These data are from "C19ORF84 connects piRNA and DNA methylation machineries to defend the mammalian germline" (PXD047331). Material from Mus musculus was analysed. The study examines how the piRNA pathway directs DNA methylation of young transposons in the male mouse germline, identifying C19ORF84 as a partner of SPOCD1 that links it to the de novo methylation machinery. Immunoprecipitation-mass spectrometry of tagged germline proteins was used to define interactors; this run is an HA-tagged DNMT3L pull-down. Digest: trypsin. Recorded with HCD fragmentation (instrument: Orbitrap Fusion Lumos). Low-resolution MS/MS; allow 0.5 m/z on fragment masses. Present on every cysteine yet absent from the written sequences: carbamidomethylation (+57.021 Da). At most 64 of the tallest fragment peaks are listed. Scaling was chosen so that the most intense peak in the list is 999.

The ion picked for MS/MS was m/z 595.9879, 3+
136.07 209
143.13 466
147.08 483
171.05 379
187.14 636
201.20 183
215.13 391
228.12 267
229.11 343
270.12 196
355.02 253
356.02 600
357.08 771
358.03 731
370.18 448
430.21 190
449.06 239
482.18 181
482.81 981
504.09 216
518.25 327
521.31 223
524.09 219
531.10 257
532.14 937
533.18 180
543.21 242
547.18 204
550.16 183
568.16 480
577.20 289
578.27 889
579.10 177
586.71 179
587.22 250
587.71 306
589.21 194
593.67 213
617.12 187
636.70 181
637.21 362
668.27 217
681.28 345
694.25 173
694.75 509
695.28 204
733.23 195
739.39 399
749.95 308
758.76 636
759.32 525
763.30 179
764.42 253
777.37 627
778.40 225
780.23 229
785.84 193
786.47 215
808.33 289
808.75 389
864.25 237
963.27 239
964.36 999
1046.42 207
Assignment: GLVEDSGSFLIHTLAAR, near certain, 99%
Formula: C79H128N22O25; Precursor error: -0.1 ppm; Matched intensity: 22%; Cleavages seen: 10 of 16; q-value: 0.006
Ion assignments: 430.21 = y4; 531.10 = y5; 668.27 = y6; 521.31 = y9++; 593.67 = y11++; 637.21 = y12++; 694.75 = y13++; 758.76 = y14++; 808.75 = y15++; 577.20 = y16+++; 171.05 = b2; 270.12 = b3; 228.12 = y2-H2O; 764.42 = y7-NH3; 143.13 = a2